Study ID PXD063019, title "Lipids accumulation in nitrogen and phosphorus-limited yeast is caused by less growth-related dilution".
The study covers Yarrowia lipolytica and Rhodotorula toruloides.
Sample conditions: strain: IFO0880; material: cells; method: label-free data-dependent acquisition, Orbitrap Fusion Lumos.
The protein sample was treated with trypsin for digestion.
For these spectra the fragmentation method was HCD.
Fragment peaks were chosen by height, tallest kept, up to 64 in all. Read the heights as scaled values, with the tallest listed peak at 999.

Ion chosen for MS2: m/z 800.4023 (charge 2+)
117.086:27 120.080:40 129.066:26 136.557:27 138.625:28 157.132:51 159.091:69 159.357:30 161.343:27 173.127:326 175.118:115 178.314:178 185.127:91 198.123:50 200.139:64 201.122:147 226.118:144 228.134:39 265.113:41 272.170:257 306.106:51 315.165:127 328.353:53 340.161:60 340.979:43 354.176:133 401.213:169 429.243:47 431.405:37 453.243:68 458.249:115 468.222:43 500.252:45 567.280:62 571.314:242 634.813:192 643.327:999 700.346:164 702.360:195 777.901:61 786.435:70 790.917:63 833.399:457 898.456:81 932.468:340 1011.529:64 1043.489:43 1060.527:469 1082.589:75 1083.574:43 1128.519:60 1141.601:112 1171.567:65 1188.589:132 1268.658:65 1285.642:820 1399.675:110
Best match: SINPQQVMMGIEPR, high, 99%
Molecular formula: C67H114N20O21S2
Calculated mass: 1598.7909 Da
Neutral mass: 1598.790 Da
Ions assigned: 173.127 a2+; 175.118 y1+; 198.123 int. PQ-CO; 200.139 int. IN-CO; 201.122 b2+; 226.118 int. PQ; 228.134 int. IN; 272.170 y2+; 315.165 b3+; 340.161 int. NPQ; 354.176 int. PQQ; 401.213 y3+; 453.243 int. INPQ; 468.222 int. NPQQ; 571.314 y5+; 634.813 y11-NH3++; 643.327 y11++; 700.346 y12++; 702.360 y6+; 833.399 y7+; 898.456 b8+; 932.468 y8+; 1043.489 y9-NH3+; 1060.527 y9+; 1171.567 y10-NH3+; 1188.589 y10+; 1285.642 y11+; 1399.675 y12+
Apparently also in the isolation window: AIEWAIEATRPWR, charge 2, m/z 799.92; its peaks: 185.127 b2+; 458.249 y3+; 500.252 b4+; 786.435 y6+; 1141.601 b10+